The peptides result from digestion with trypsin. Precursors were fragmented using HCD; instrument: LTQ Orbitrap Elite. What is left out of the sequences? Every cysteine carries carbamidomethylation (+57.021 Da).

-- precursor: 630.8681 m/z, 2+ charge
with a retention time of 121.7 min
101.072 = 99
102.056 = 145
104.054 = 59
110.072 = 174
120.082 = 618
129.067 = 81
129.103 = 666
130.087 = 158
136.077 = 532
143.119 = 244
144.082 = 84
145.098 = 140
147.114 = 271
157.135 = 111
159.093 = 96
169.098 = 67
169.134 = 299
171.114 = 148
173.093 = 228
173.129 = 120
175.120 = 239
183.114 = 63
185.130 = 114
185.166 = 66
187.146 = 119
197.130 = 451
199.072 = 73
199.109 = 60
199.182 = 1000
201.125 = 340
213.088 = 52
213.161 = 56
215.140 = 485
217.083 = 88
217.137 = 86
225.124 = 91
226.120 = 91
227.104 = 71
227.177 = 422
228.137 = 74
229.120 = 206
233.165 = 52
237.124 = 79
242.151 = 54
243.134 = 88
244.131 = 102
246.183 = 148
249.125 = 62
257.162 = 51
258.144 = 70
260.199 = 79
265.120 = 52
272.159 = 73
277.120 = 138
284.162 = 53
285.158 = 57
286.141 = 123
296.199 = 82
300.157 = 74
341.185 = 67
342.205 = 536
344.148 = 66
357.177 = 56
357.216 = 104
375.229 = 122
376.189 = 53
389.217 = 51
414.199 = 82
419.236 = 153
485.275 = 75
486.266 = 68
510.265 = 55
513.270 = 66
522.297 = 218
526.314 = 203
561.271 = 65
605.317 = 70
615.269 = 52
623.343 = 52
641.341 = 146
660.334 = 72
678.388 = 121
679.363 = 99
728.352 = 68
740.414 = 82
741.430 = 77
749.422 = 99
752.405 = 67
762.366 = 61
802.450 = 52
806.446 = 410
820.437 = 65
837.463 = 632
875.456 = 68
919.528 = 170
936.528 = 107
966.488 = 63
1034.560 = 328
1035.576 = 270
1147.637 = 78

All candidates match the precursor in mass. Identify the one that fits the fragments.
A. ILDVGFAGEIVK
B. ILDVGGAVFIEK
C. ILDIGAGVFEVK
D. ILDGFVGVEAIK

Candidate C. Matched b and y ions by option: 7 for A, 6 for B, 12 for C and 7 for D.

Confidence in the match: 99%
Fragment ions:
- y1, 147.114
- y2, 246.183
- y3, 375.229
- y4, 522.297
- y6, 678.388
- y7, 749.422
- y8, 806.446
- y9, 919.528
- y10, 1034.560
- y11, 1147.637
- b2, 227.177
- b3, 342.205
- y1-H2O, 129.103
- y1-NH3, 130.087
- y3-H2O, 357.216
- a2, 199.182
- internal-AGV, 228.137
- internal-IGA, 242.151
- internal-GAGV, 285.158
- internal-DIG, 286.141
- internal-DIGA, 357.177
- internal-VFE, 376.189
- E immonium, 102.056
- F immonium, 120.082